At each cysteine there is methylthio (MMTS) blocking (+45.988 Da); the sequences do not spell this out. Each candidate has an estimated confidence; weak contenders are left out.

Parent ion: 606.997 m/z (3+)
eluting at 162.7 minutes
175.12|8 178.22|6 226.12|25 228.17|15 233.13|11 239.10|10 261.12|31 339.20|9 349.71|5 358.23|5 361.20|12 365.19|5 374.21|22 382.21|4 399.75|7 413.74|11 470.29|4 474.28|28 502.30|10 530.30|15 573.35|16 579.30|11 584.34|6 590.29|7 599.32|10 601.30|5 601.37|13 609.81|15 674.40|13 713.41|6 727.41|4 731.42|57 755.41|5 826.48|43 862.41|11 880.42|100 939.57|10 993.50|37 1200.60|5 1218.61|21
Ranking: {"VKPYLPQICGTVLWR": 0.99}
Mods: only the fixed ones; Calculated monoisotopic mass: 1817.9685 Da; Intensity explained: 88%; Backbone bonds with an ion: 11 of 14; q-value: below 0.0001; Measured neutral mass: 1817.969 Da
Ion assignments: 175.12 y1, 361.20 y2, 474.28 y3, 573.35 y4, 674.40 y5, 731.42 y6, 880.42 y7, 993.50 y8, 1218.61 y10, 609.81 y10^2, 228.17 b2, 601.37 b5, 349.71 b6^2, 826.48 b7, 413.74 b7^2, 939.57 b8, 470.29 b8^2, 713.41 y6-H2O, 862.41 y7-H2O, 1200.60 y10-H2O, 601.30 y10-NH3^2, 584.34 b5-NH3, 226.12 PQ internal, 233.13 PY-CO internal, 261.12 PY internal, 339.20 LPQ internal, 374.21 PYL internal, 502.30 KPYL internal, 599.32 PYLPQ internal

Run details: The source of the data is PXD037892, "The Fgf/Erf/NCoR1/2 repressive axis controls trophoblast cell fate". Biological source: Mus musculus. Recorded for this sample: strain: TSGFP trophoblast stem cell line; material: trophoblast stem cells; genotype: Tbl1x-3xFlag overexpression; treatment: PD0325901; dose: 3 µM; extract: anti-FLAG co-immunoprecipitation of nuclear extract, on-bead digest; method: Orbitrap Fusion Lumos. The sample was digested using trypsin. Fragmented using HCD.